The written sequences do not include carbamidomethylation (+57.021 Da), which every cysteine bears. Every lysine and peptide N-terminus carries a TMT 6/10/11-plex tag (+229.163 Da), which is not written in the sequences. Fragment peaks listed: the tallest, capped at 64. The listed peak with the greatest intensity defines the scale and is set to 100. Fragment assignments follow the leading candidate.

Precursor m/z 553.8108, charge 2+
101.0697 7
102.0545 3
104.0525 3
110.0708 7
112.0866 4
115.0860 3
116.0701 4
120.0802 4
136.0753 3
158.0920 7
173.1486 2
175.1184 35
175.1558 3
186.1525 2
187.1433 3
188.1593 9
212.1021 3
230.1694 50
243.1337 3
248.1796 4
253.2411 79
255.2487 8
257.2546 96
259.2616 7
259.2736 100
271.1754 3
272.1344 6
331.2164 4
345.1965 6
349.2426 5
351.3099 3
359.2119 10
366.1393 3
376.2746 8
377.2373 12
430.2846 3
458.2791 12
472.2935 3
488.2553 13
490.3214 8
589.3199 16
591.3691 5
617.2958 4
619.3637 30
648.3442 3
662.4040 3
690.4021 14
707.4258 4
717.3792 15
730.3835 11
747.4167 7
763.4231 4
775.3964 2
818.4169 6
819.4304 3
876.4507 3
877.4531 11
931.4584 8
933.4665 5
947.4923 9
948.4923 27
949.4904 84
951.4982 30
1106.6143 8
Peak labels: 175.12 (y1 +R) | 488.26 (y4 +AQN) | 617.30 (y5 +E) | 730.38 (y6 +L) | 377.24 (b1 +F) | 490.32 (b2 +L) | 619.36 (b3 +E) | 690.40 (b4 +A) | 158.09 (y1-17) | 272.13 (y2-17) | 349.24 (a1) | 591.37 (a3) | 662.40 (a4) | 1106.61 (precursor) | 101.07 (imm. Q) | 102.05 (imm. E) | 112.09 (imm. R-17) | 120.08 (imm. F) | 230.17 (whole tag)
Possible sequences:
  FLEAQNR	probable
Modifications: only the fixed ones
Molecular formula: C46[13C]4H80N13[15N]O14
Mass error: -1.1 ppm
Explained intensity: 27%
Cleavages seen: 5 of 6
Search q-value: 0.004
Protein's organism: Mytilus galloprovincialis
Observed mass: 1105.607 Da
Residues whose order the peaks leave open: Q5-N6

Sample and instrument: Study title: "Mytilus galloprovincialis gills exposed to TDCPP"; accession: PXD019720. This sample is of Mytilus galloprovincialis origin. enzyme=trypsin. The mass spectrometer was LTQ Orbitrap Elite.